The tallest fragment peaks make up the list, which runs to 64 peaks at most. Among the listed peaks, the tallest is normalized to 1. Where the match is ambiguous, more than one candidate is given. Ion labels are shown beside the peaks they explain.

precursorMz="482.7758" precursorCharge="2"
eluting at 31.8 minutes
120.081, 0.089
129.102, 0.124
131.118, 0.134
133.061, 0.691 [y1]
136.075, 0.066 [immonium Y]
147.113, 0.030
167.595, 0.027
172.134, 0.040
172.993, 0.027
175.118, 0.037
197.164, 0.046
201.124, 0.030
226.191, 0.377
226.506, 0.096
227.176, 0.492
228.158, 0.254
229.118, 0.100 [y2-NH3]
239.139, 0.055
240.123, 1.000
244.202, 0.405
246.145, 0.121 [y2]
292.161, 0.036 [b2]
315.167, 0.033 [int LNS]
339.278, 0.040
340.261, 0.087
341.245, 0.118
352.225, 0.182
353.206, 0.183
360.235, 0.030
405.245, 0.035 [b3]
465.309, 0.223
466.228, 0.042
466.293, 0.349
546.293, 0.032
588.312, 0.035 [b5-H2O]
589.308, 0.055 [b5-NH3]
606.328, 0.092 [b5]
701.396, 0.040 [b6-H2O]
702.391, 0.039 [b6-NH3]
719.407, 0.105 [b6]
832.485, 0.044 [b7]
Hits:
1) KYLNSILN, secure, 99%
Modified residues: none; Theoretical neutral mass: 963.5389 Da; Explained intensity: 25%; Bonds covered: 5 of 7; Source protein: VIP peptides (VIP, P01282); Location: 145-152; Taxon: Homo sapiens; Order taken from the database: K1-Y2, N4-S5

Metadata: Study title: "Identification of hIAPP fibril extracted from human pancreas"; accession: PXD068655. The biological source of the sample is Homo sapiens. The sample: material: pancreas, extracted amyloid fibrils; extract: HFIP-treated fibrils, SDS-PAGE gel band at hIAPP size, in-gel tryptic digest. Proteolysis: trypsin. Spectra from Q Exactive, fragmentation method HCD.